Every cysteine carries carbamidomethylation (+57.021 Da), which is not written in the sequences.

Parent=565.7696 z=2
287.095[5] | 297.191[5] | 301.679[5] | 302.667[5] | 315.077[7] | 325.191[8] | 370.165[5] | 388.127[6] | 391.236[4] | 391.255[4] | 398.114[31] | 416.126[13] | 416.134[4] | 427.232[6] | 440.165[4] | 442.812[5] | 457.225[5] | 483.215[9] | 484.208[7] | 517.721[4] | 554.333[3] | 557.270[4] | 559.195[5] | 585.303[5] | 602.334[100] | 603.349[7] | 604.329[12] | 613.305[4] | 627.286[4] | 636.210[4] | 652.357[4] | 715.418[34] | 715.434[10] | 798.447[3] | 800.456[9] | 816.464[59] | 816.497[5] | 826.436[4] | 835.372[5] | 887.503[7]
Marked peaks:
mz,ion
315.077,b2
388.127,a3
391.236,y3
398.114,b3-H2O
416.126,b3
585.303,y5-NH3
602.334,y5
715.418,y6
798.447,y7-H2O
816.464,y7
835.372,b7-H2O
887.503,y8
Assignment: Y(ph)ATLPNIMK [0.99]
Precursor mass error: +0.3 ppm | Share of listed intensity explained: 64% | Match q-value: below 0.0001 | From protein: Electron transfer flavoprotein subunit beta (ETFB, P38117) | Species: Homo sapiens

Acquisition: Species: Homo sapiens. Proteolysis: trypsin.